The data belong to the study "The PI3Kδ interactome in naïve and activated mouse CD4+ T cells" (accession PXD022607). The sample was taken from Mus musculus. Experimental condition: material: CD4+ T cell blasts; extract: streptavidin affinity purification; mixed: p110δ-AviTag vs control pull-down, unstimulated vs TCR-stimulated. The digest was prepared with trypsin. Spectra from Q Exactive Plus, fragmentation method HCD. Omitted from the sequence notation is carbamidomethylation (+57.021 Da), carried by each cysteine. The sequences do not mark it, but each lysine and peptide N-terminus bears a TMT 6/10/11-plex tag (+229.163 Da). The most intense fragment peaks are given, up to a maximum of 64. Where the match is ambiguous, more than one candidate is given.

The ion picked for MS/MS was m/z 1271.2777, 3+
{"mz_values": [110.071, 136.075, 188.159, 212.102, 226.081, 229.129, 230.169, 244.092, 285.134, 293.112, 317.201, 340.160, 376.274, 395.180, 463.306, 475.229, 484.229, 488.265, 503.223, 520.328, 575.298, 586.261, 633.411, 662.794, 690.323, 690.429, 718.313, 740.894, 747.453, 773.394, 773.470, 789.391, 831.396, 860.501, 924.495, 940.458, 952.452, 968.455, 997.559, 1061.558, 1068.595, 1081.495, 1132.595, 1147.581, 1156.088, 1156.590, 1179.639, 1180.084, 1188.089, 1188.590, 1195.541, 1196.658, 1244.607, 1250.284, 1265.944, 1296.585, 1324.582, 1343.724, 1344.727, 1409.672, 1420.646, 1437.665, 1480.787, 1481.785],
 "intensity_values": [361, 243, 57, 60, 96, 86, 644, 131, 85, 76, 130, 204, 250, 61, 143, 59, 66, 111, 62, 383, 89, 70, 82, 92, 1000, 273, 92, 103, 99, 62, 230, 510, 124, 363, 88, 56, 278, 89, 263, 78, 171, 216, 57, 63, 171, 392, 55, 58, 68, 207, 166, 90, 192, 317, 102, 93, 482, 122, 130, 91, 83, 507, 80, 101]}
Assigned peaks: y1 +K = 376.27; y2 +S = 463.31; y3 +G = 520.33; y4 +L = 633.41; y5 +G = 690.43; y7 +SM[Oxidation] = 924.50; y8 +H = 1061.56; y9 +A = 1132.60; y20(2+) = 1188.09; b1 +S = 317.20; b3 +GN = 488.27; b4 +S = 575.30; b5 +D = 690.32; b6 +V = 789.39; b7 +Y = 952.45; b8 +E = 1081.50; b9 +N = 1195.54; b10 +E = 1324.58; b11 +I = 1437.67; y6-CH4SO = 773.47; y7-CH4SO = 860.50; y8-CH4SO = 997.56; y9-CH4SO = 1068.60; y10-CH4SO = 1196.66; y11-CH4SO = 1343.72; y12-CH4SO = 1480.79; y20-CH4SO(2+) = 1156.09; b11-NH3 = 1420.65; a10 = 1296.59; a11 = 1409.67; internal PGG = 212.10; internal EN-H2O = 226.08; internal EN = 244.09; internal HF = 285.13; internal YE = 293.11; internal PGGQ = 340.16; internal HFQA = 484.23; internal PGGQY = 503.22; H immonium = 110.07; Y immonium = 136.08; intact tag = 230.17; y20-CH4SO(2+) isotope = 1156.59; y11-CH4SO isotope = 1344.73; y12-CH4SO isotope = 1481.79
Suggested sequence: SGNSDVYENEIPGGQYTNLHFQAHSM[Oxidation]GLGSK (high, 99%)
Modifications: oxidation on M26
Formula: C159[13C]8H253N43[15N]2O55S
Calculated monoisotopic mass: 3810.8313 Da
Mass error: -5.3 ppm
Bond coverage: 18 of 30
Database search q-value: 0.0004
Precursor neutral mass: 3810.811 Da